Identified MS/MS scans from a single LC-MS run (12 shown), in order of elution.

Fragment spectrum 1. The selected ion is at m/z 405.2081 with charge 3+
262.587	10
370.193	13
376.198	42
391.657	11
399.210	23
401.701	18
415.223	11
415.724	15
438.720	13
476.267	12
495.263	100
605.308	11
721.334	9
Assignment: SHLRDEAMVR [fairly high]
Chemical formula: C49H84N18O16S | Precursor error: -0.7 ppm | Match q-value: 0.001
What each peak is: y9(3+) 376.198, parent-H2O(3+) 399.210, y7(2+) 438.720, y4 476.267, y8(2+) 495.263, y5 605.308, b6-NH3 721.334

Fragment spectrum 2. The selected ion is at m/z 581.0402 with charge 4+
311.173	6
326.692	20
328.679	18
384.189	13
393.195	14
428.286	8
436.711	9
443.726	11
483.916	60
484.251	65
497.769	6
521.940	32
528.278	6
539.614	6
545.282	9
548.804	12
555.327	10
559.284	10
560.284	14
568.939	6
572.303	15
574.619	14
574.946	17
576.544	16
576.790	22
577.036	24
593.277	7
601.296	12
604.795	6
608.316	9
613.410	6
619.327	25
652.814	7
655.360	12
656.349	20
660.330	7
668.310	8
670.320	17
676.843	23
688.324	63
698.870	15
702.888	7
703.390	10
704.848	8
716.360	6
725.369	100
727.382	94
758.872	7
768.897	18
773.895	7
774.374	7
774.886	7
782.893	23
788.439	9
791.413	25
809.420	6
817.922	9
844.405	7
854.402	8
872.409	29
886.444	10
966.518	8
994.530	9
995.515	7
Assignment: TVRDESPSPDAATHEDGKPALK [fairly high]
Chemical formula: C97H157N29O37 | Precursor error: +0.9 ppm | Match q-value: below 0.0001
What each peak is: b7-H2O(2+) 384.189, b7(2+) 393.195, y4 428.286, b8(2+) 436.711, y14(3+) 483.916, y14(3+) iso1 484.251, y9(2+) 497.769, y16(3+) 545.282, b5 601.296, y12(2+) 619.327, a6 660.330, b6-H2O 670.320, y13(2+) 676.843, b6 688.324, y14-H2O(2+) 716.360, y14(2+) 725.369, b8-H2O 854.402, b8 872.409, y9 994.530

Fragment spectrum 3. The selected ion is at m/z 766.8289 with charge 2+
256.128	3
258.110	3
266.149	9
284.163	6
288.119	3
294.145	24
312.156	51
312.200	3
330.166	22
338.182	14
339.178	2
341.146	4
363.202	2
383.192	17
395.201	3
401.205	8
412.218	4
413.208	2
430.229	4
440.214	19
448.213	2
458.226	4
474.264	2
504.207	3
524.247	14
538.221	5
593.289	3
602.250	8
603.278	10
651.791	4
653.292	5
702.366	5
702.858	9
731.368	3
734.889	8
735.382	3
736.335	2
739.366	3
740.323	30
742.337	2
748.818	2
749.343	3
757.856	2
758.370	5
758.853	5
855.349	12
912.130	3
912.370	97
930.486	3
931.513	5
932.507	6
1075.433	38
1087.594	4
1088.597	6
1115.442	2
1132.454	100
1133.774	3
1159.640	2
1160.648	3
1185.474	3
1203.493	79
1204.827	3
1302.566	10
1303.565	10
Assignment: ETVAGYGDSEGEYR [high]
Chemical formula: C64H93N17O27 | Precursor error: +0.4 ppm | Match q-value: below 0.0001
What each peak is: b3-H2O 312.156, b3 330.166, y2 338.182, b4-H2O 383.192, b4 401.205, a5 430.229, b5-H2O 440.214, b5 458.226, y4 524.247, y9(2+) 538.221, y11(2+) 602.250, b6-H2O 603.278, y12(2+) 651.791, y5 653.292, y6 740.323, y7 855.349, y8 912.370, y9 1075.433, y10 1132.454, y11-H2O 1185.474, y11 1203.493, y12 1302.566, y12 iso1 1303.565

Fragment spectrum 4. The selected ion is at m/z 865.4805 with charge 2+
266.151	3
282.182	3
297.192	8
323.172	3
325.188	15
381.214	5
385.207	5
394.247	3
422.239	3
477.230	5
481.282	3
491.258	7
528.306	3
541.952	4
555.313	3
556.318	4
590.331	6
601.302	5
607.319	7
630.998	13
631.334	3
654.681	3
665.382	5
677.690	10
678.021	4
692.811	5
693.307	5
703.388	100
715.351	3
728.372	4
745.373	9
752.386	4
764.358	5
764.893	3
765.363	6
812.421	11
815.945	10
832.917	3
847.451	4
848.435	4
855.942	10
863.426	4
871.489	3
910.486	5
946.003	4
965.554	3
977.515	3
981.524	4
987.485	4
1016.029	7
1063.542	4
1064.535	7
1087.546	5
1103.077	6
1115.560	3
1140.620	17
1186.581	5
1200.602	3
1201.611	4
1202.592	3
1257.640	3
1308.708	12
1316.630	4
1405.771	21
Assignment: VPGAPPAPATPVVVDQSK [fairly high]
Chemical formula: C78H128N20O24 | Precursor error: +3.1 ppm | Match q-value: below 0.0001
What each peak is: int(APP) 266.151, a4 297.192, int(PGAP) 323.172, b4 325.188, a5 394.247, b5 422.239, y4 477.230, int(PGAPPA) 491.258, b7 590.331, y14(2+) 703.388, y17(2+) 815.945, y8 871.489, y11 1140.620, y13 1308.708, y14 1405.771

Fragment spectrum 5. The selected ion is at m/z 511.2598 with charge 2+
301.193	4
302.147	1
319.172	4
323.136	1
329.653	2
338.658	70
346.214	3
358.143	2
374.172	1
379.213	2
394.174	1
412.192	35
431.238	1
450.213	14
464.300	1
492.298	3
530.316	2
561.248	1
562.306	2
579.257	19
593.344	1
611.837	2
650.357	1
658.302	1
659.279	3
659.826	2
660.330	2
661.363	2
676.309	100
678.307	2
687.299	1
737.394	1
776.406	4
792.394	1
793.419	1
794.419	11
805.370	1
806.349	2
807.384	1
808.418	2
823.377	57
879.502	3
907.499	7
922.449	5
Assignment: VVFPEMSGR [high]
Chemical formula: C45H72N12O13S | Precursor error: -1.2 ppm | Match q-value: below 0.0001
What each peak is: y3-NH3 302.147, y3 319.172, y6-H2O(2+) 329.653, y6(2+) 338.658, b3 346.214, int(PEM) 358.143, int(FPE) 374.172, y7(2+) 412.192, y4 450.213, y5-H2O 561.248, y5 579.257, y6-H2O 658.302, y6-NH3 659.279, y6 676.309, y7-H2O 805.370, y7-NH3 806.349, y7 823.377, y8 922.449

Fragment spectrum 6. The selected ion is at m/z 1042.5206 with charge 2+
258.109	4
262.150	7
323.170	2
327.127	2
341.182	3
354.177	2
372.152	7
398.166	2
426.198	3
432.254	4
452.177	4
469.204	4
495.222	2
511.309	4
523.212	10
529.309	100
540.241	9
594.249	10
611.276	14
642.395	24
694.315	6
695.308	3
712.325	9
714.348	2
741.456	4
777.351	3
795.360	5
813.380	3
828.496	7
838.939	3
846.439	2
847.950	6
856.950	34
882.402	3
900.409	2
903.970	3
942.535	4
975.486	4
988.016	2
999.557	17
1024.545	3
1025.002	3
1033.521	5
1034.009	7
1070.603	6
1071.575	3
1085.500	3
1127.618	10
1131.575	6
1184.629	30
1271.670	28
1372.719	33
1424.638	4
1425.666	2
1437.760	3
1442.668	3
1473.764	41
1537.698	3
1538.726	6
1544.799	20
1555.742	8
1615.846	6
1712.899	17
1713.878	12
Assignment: ADANPAATTSGGAGNSVLPGLSR [high]
Chemical formula: C85H142N28O33 | Precursor error: -1.3 ppm | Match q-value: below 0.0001
What each peak is: b3 258.109, y2 262.150, int(PAAT) 341.182, int(ANPA) 354.177, b4 372.152, int(DANP) 398.166, y4 432.254, b5-NH3 452.177, b5 469.204, b6-NH3 523.212, y5 529.309, b6 540.241, b7-NH3 594.249, b7 611.276, y6 642.395, b8-H2O 694.315, b8-NH3 695.308, b8 712.325, y7 741.456, b9-H2O 795.360, b9 813.380, y8 828.496, y19-H2O(2+) 847.950, y19(2+) 856.950, b10-H2O 882.402, b10 900.409, y9 942.535, y10 999.557, parent-H2O(2+) 1033.521, parent-NH3(2+) 1034.009, y11 1070.603, b13 1085.500, y12 1127.618, y13 1184.629, y14 1271.670, y15 1372.719, b17-H2O 1424.638, b17 1442.668, y16 1473.764, b18-NH3 1538.726, y17 1544.799, b18 1555.742, y18 1615.846, y19 1712.899

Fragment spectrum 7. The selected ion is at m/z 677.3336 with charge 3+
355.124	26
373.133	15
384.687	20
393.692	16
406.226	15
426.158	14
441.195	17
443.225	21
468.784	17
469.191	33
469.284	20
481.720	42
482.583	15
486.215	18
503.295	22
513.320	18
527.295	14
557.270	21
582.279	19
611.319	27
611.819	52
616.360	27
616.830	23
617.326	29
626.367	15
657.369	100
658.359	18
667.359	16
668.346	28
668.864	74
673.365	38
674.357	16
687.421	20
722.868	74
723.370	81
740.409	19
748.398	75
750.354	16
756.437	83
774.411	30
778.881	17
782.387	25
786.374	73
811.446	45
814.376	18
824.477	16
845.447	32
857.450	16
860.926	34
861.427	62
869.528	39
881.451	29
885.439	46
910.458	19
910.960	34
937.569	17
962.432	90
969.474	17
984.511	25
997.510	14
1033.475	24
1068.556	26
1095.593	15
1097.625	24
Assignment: RADALVNAWAPDQENFGR [fairly high]
Chemical formula: C88H132N28O28 | Precursor error: +1.2 ppm | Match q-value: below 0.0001
What each peak is: b8(2+) 406.226, y8(2+) 481.720, b5 527.295, b6 626.367, b7 740.409, y6 750.354, b8 811.446, y8 962.432, y9 1033.475, b10 1068.556
Looks chimeric with: DRDGLTQVVFEPDHAEAHALAGSLR (4+, m/z 676.84): y5 503.295, b5 557.270, y7 687.421, b7 786.374, y8 824.477, b9 984.511, y11 1095.593

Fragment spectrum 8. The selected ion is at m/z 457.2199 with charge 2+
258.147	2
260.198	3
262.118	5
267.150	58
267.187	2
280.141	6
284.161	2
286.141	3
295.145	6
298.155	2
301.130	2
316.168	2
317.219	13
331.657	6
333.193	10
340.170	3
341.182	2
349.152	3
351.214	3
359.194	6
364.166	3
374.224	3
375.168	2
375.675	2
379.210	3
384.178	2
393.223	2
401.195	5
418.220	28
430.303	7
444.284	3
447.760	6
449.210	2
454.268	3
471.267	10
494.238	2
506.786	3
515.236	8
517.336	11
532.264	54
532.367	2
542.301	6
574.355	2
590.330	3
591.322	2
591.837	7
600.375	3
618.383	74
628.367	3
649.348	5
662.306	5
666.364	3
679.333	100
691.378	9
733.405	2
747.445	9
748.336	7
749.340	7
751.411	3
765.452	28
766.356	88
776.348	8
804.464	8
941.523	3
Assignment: FSFNWGR [high]
Chemical formula: C44H56N12O10 | Precursor error: +1.1 ppm | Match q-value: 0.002
What each peak is: int(FN) 262.118, int(NW) 301.130, y5-NH3(2+) 331.657, y5(2+) 340.170, int(SFN) 349.152, b3-H2O 364.166, y6-NH3(2+) 375.168, y3-NH3 401.195, y3 418.220, y4-NH3 515.236, y4 532.264, y5-NH3 662.306, y5 679.333, y6-NH3 749.340
Looks chimeric with: ADVAAHITGTVWK (3+, m/z 456.91): b3 286.141, y2 333.193, y5 590.330, y6 691.378, y7 804.464, y8 941.523

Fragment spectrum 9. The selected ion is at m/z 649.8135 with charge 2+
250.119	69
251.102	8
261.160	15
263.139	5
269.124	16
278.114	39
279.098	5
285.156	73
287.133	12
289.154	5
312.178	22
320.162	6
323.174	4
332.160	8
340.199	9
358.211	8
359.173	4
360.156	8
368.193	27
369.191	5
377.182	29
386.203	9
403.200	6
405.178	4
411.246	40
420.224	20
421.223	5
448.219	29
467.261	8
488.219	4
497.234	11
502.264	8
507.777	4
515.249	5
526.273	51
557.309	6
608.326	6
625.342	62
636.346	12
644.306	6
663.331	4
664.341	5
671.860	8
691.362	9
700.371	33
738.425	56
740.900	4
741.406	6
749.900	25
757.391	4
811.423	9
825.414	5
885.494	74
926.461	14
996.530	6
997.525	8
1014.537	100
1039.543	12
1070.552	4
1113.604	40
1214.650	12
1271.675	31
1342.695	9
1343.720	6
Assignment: LDMQFINFRD [fairly high]
Chemical formula: C58H87N15O17S | Precursor error: -0.0 ppm | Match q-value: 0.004
What each peak is: a3 332.160, b3 360.156, b4 488.219, y5 664.341, y6 811.423

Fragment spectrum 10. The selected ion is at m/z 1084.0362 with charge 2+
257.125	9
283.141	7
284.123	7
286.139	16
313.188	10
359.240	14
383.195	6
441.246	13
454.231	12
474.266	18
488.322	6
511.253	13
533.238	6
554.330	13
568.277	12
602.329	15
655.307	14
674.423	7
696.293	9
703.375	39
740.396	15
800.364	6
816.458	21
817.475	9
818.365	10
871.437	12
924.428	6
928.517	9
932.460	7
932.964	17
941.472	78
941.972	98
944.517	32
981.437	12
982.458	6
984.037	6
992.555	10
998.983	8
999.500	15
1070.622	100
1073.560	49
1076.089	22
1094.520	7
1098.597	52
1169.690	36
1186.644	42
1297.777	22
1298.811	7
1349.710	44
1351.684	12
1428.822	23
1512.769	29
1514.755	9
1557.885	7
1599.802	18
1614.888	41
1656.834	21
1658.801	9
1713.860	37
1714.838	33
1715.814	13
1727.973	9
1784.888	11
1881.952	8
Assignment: VADPAGGSYYLEQLTQDIAR [high]
Chemical formula: C95H147N25O33 | Precursor error: -0.7 ppm | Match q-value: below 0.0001
What each peak is: int(PAGG) 283.141, int(ADP) 284.123, b3 286.139, y3 359.240, b4 383.195, b5 454.231, y4 474.266, b6 511.253, int(PAGGSY) 533.238, b7 568.277, y5 602.329, b8 655.307, y6 703.375, b9-H2O 800.364, y7 816.458, b9 818.365, y17-H2O(2+) 932.460, y17-NH3(2+) 932.964, y17(2+) 941.472, y17(2+) iso1 941.972, y8 944.517, b10 981.437, y18(2+) 998.983, y9 1073.560, b11 1094.520, y10 1186.644, y11 1349.710, y12 1512.769, y13 1599.802, y14 1656.834, y15 1713.860, y16 1784.888, y17 1881.952
Looks chimeric with: AIQQLGEMKVPEAVSVLLSR (2+, m/z 1084.61): b3 313.188, b4 441.246, y4 488.322, b5 554.330, y6 674.423, b7 740.396, b8 871.437, y10 1070.622, b10 1098.597, y11 1169.690, y13 1428.822, y15 1614.888, y16 1727.973

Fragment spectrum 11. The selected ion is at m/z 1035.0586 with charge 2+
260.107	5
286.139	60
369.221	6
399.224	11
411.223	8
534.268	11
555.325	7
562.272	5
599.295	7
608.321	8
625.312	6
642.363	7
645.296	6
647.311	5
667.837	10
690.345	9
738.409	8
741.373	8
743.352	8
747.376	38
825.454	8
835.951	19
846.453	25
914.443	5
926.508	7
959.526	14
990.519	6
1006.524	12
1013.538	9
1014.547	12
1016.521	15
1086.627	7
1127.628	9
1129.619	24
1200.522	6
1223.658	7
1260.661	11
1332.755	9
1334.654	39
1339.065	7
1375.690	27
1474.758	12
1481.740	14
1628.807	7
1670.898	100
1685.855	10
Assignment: GEVIPVVDMGLLVGGVSQGSR [high]
Chemical formula: C89H153N25O29S | Precursor error: +1.9 ppm | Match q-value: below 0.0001
What each peak is: b3 286.139, b4 399.224, int(PVVD) 411.223, y5 534.268, y7 690.345, y8 747.376, y17(2+) 835.951, y9 846.453, y10 959.526, y12 1129.619, b12 1223.658, y13 1260.661, y14 1375.690, y15 1474.758, y17 1670.898

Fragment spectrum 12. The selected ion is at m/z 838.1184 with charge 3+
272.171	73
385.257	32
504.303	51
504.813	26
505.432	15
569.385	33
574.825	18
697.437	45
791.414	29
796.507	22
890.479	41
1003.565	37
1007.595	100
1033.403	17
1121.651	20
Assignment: VPFYGLNVLC[Carbamidomethyl]LDNPNVQALLPR [fairly high]
Chemical formula: C115H182N30O31S | Precursor error: +1.0 ppm | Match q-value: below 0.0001
What each peak is: y2 272.171, y3 385.257, y9(2+) 504.303, y5 569.385, y6 697.437, b7 791.414, y7 796.507, b8 890.479, b9 1003.565, y9 1007.595, y10 1121.651

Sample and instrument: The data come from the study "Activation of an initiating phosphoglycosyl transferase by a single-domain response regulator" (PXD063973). Organism(s): Myxococcus xanthus DK 1622. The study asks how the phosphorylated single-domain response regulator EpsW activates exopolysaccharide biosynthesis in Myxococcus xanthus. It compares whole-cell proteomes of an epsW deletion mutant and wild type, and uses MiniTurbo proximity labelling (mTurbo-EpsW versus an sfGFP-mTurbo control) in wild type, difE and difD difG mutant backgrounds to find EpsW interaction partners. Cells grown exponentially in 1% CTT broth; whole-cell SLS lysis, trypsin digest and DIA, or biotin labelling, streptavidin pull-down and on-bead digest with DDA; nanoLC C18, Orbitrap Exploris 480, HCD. Conditions of this sample: strain: DK1622 background; material: cells. Digestion of the proteins employed trypsin. Mass spectrometer Orbitrap Exploris 480, fragmentation HCD.